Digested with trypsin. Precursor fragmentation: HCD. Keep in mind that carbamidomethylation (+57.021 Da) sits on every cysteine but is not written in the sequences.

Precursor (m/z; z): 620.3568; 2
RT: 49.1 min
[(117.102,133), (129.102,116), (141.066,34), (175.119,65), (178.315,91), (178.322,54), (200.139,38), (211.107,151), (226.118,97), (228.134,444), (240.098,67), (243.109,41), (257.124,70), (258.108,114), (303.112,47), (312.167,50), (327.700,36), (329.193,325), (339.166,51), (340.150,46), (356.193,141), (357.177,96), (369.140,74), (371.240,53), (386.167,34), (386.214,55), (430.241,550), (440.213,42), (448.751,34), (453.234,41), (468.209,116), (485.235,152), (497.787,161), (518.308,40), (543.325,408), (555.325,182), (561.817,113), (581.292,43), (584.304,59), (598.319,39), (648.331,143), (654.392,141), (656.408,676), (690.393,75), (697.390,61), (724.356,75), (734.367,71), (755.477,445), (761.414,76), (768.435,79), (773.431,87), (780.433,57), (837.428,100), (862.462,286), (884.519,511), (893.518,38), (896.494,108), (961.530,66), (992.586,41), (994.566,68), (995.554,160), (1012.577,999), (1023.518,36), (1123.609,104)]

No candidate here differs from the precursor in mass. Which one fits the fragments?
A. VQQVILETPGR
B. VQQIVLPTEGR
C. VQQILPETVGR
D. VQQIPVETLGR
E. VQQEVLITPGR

The answer is VQQEVLITPGR, option E. Count of matched b and y ions: 7 for A, 6 for B, 6 for C, 6 for D and 13 for E.

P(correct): 0.99
Labelled peaks: {"175.12": "y1", "200.14": "a2", "211.11": "b2-NH3", "228.13": "b2", "240.10": "internal-QE-H2O", "257.12": "internal-QQ", "258.11": "internal-QE", "312.17": "y3-NH3", "329.19": "y3", "339.17": "b3-NH3", "356.19": "b3", "357.18": "internal-QEV", "386.17": "internal-QQE", "430.24": "y4", "468.21": "b4-NH3", "485.24": "b4", "497.79": "y9-H2O²⁺", "543.33": "y5", "561.82": "y10-H2O²⁺", "584.30": "b5", "656.41": "y6", "697.39": "b6", "755.48": "y7", "884.52": "y8", "994.57": "y9-H2O", "995.55": "y9-NH3", "1012.58": "y9", "1123.61": "y10-NH3"}